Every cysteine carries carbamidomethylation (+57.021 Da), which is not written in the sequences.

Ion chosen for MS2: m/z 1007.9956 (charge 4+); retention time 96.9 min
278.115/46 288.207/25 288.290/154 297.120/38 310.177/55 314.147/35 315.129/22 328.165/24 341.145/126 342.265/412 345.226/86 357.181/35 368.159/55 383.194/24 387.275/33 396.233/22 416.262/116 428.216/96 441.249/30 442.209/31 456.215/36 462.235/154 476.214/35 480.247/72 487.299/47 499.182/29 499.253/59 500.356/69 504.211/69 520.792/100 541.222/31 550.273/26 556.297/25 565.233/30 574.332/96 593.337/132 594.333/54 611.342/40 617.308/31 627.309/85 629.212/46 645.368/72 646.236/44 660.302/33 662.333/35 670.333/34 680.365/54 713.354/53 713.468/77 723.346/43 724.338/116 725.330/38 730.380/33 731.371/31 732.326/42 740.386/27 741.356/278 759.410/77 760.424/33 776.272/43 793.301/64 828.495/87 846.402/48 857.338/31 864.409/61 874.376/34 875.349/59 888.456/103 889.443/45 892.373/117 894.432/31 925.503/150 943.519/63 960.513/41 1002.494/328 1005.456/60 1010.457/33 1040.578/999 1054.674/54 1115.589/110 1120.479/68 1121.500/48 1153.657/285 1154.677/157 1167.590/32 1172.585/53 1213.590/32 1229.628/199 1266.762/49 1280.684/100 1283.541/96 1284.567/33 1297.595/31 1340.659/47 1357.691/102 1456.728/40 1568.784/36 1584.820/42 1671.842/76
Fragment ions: y2 (288.207), int PNE (341.145), y3 (387.275), b5-18 (499.182), y4 (500.356), int YPNE (504.211), y9(2+) (520.792), int PDDNV (541.222), b6-17 (629.212), b6 (646.236), y6 (713.468), int PNEYLI (730.380), b7-17 (776.272), b7 (793.301), y7 (828.495), b8-17 (875.349), b8 (892.373), y8-18 (925.503), y8 (943.519), b9 (1005.456), y9 (1040.578), b10 (1120.479), y10 (1153.657), y11 (1266.762), b11 (1283.541)
Possible identities:
  NGDTEEFVIDYPNEYLISVEGTYNILPDDNVLVIR: good
Modified residues: none | Formula: C181H274N42O62 | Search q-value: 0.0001 | Observed mass: 4027.953 Da

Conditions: Sample details: organism: Arabidopsis thaliana; strain: Columbia; material: submerged culture medium; genotype: wild type; medium: B5 liquid medium with 1% sucrose; extract: Lys-C/trypsin digest. Proteolysis was carried out with trypsin. Precursors were fragmented using HCD; instrument: Q Exactive.